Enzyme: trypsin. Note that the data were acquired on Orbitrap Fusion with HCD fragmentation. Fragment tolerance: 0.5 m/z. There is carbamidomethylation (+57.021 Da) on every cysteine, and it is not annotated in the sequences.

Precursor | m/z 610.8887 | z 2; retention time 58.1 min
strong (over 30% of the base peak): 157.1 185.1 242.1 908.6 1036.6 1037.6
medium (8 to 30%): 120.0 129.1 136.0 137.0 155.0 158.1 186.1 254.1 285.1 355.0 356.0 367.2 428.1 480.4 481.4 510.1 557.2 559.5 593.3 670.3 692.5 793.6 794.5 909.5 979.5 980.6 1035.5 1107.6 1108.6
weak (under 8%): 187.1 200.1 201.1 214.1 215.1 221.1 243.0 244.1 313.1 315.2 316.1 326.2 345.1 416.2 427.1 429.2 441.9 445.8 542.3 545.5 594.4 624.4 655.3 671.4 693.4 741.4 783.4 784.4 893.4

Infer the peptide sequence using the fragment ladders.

For precursor m/z 610.8887 and charge 2+: neutral mass 1219.763 Da.

y series, C-terminal end first, starting from the mass of water plus a proton (19.018):
y? 155.0: +136.0 = an unread stretch
y? 254.1: +99.1 = V
y? 367.2: +113.1 = L/I
y? 480.4: +113.2 = L/I
y? 593.3: +112.9 = L/I
y? 692.5: +99.2 = V
y? 793.6: +101.1 = T
y? 908.6: +115.0 = D
y? 979.5: +70.9 = A
y? 1036.6: +57.1 = G
y? 1107.6: +71.0 = A
Intact peptide (MH+) less the final y ion: 113.2 = L/I

Reading from the N-terminal end, the b series starts at a proton (1.007):
b2 185.1: +184.1 = a gap that fits A + L/I, or P + S (order open)
b3 242.1: +57.0 = G
b4 313.1: +71.0 = A
b5 428.1: +115.0 = D
b? 741.4: +313.3 = an unread stretch

Result: LAGADTVLLLV[gap 136.0], incomplete where a mass is shown. Any L could be I.

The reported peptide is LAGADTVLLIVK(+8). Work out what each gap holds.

K(+8) weighs 136.109, for the gap of 136.0.
Peptide mass: 1219.763 Da (calculated).

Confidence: 99%
Fragment matches: 137.0 is y1-H2O, 155.0 is y1, 157.1 is a2, 185.1 is b2, 214.1 is a3, 242.1 is b3, 254.1 is y2, 285.1 is a4, 313.1 is b4, 367.2 is y3, 428.1 is b5, 480.4 is y4, 593.3 is y5, 594.4 is y5 isotope, 692.5 is y6, 693.4 is y6 isotope, 741.4 is b8, 793.6 is y7, 794.5 is y7 isotope, 908.6 is y8, 909.5 is y8 isotope, 979.5 is y9, 1036.6 is y10, 1037.6 is y10 isotope, 1107.6 is y11, 1108.6 is y11 isotope